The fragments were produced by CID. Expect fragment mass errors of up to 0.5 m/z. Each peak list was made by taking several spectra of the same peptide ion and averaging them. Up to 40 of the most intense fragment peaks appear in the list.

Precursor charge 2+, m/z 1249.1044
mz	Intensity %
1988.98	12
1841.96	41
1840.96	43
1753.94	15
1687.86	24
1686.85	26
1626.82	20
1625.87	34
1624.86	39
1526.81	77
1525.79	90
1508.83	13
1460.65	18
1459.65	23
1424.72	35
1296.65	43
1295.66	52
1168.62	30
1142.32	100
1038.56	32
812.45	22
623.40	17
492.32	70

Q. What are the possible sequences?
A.
* VDVDEVSEVTEKENITSMPTFK (99%)

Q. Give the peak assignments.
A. y4 at 492.32, y5 at 623.40, y9 at 1038.56, y20^2 at 1142.32, y11 at 1295.66, y11 M+1 at 1296.65, y12 at 1424.72, b13 at 1459.65, b13 M+1 at 1460.65, y13-NH3 at 1508.83, y13 at 1525.79, y13 M+1 at 1526.81, y14 at 1624.86, y14 M+1 at 1625.87, b15 at 1686.85, b15 M+1 at 1687.86, y15 at 1753.94, y16 at 1840.96, y16 M+1 at 1841.96, b18-NH3 at 1988.98